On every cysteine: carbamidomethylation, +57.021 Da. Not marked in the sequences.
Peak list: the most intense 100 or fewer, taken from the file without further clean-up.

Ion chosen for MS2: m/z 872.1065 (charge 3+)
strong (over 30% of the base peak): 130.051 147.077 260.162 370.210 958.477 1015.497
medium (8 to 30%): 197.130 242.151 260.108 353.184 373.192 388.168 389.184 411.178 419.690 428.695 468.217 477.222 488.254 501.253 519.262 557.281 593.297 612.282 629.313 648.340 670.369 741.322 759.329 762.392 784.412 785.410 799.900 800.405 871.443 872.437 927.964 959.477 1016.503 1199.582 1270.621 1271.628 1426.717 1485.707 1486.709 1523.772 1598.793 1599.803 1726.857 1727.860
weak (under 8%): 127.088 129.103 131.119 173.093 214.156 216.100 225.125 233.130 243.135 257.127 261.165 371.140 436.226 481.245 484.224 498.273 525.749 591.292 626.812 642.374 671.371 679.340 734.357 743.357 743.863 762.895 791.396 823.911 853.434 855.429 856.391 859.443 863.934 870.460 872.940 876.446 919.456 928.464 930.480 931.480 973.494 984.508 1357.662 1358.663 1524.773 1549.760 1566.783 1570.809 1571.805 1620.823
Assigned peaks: y1 +Q (147.077), y2 +L (260.162), y4 +MQ (519.262), b6 (557.281), b7 +L (670.369), b8 +N (784.412), b9++ +S (436.226), b10 +S (958.477), b11 +G (1015.497), b13 +PS (1199.582), b14 +A (1270.621), b15 +S (1357.662), b15++ (679.340), b16 +Q (1485.707), b16++ (743.357), b17 +L (1598.793), b17++ (799.900), b18 +Q (1726.857), b18++ (863.934), b19++ +Q (927.964), b20++ +L (984.508), y1-NH3 (130.051), y2-H2O (242.151), y2-NH3 (243.135), y3-H2O (370.210), y4-H2O (501.253), b9-H2O (853.434), b13-H2O++ (591.292), b14-H2O++ (626.812), b16-H2O++ (734.357), b17-NH3++ (791.396), b18-NH3++ (855.429), b19-NH3++ (919.456), a7 (642.374), a10 (930.480), a17 (1570.809), int. SQ (216.100), int. QQ (257.127), int. QM (260.108), int. LQM (373.192), int. QMQ (388.168), int. QLQQ (498.273), y2 M+1 (261.165), b7 M+1 (671.371), b16++ M+1 (743.863), b8 M+1 (785.410), b17++ M+1 (800.405), b19++ M+1 (928.464), a10 M+1 (931.480), b10 M+1 (959.477), b11 M+1 (1016.503), b14 M+1 (1271.628), b15 M+1 (1358.663), b16 M+1 (1486.709), a17 M+1 (1571.805), b17 M+1 (1599.803), b18 M+1 (1727.860)
Ranked matches:
* RSAGGQLNSSGPSASQLQQLQMQLQ (near certain)
Modified residues: none
Chemical formula: C106H180N36O39S
Calculated monoisotopic mass: 2613.2929 Da
Share of listed intensity explained: 67%
Bonds covered: 17 of 24
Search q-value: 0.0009
Observed mass: 2613.298 Da
Termini: one end was not made by the enzyme
Residues whose order the peaks leave open: R1-Q6, P12-S13, M22-Q23

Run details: Digestion protease: trypsin. Fragment spectra were generated by HCD and measured on Orbitrap Exploris 480.